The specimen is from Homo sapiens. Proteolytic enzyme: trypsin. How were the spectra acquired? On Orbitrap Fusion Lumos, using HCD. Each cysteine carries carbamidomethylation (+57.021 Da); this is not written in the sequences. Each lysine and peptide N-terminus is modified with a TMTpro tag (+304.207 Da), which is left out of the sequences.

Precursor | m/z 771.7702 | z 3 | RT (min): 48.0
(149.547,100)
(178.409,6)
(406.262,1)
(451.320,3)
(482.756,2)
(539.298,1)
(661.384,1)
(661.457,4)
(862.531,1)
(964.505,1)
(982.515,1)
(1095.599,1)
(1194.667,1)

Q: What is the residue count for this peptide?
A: Length: 17 residues.

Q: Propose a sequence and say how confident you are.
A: TPTGYGTLVQEGGSPIK
Probability: 90%

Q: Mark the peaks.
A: 406.262 (b_1) | 451.320 (y_1) | 661.384 (b_4) | 661.457 (y_3) | 862.531 (y_6) | 964.505 (b_7-H2O) | 982.515 (b_7) | 1095.599 (b_8) | 1194.667 (b_9)